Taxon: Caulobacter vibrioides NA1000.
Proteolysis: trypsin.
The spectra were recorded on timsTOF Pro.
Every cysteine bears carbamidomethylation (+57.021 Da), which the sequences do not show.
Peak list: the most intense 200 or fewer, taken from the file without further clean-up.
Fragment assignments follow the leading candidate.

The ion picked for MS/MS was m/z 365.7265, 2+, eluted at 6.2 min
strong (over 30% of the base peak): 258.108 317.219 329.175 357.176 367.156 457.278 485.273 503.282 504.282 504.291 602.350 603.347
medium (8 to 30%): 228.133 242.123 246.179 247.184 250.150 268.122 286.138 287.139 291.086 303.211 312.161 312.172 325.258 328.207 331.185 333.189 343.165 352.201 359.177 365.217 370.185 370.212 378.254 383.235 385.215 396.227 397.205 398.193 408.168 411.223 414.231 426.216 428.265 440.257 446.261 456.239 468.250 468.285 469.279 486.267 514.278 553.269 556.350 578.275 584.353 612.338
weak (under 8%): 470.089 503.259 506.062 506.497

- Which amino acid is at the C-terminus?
  The residue is lysine (K).

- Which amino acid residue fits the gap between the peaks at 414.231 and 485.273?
  Difference 71.042, in line with alanine (A) (residue mass 71.037).

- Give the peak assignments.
  246.179 (y2 +VK) | 317.219 (y3 +A) | 446.261 (y4 +E) | 503.282 (y5 +G) | 602.350 (y6 +V) | 414.231 (b4) | 485.273 (b5 +A) | 396.227 (b4-H2O) | 397.205 (b4-NH3) | 468.250 (b5-NH3) | 457.278 (a5) | 258.108 (internal GEA) | 286.138 (internal VGE) | 357.176 (internal VGEA) | 287.139 (internal VGE isotope) | 504.282 (y5 isotope)

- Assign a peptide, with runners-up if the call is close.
  KVGEAVK (confidence 98%)

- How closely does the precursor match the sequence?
  Error -0.1 ppm vs. calculated m/z 365.7265.

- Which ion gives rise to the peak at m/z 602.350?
  You are looking at y6 at m/z 602.350, which corresponds to the last 6 residues (VGEAVK), charge 1+.

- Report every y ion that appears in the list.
  y2, y3, y4, y5 and y6.